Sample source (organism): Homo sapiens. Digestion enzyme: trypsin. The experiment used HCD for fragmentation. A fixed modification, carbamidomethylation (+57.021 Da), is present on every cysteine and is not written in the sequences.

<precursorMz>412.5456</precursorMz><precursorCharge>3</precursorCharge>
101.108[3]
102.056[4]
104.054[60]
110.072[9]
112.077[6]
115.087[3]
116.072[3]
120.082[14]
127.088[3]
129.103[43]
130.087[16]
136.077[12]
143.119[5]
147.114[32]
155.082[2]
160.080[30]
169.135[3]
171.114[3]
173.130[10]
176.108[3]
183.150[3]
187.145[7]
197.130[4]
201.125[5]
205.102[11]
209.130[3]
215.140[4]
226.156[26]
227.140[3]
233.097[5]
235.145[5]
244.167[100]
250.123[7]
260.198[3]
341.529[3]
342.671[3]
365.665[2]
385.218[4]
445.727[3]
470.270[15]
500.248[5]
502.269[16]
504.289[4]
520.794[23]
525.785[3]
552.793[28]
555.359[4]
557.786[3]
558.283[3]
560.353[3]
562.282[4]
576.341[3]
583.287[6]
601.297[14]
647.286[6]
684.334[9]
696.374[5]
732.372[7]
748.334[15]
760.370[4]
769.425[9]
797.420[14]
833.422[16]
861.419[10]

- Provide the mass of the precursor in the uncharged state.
  Multiplying (m/z − 1.00728) by 3 gives a neutral mass of 1234.615 Da.

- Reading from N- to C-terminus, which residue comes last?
  K, that is, lysine.

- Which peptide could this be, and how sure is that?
  - MTLRDDM[Oxidation]IPK 99%

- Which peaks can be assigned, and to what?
  y2 244.17, immonium M 104.05, y1-H2O 129.10, y1 147.11, y9 2+ 552.79, y2-H2O 226.16, y9-CH4SO 2+ 520.79, y8 2+ 502.27, y1-NH3 130.09, y8-CH4SO 2+ 470.27, a2 205.10, internal TL-CO 187.15, b2 233.10, internal LRDD 500.25, y4 504.29, internal TL-H2O 197.13, internal TL 215.14, immonium K 101.11, y7 2+ 445.73, y2-NH3 227.14

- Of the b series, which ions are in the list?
  b2.

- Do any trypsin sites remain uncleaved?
  1, on the C-terminal side of R4.

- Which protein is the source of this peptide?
  Bactericidal permeability-increasing protein (BPI, P17213), residues 309 to 318.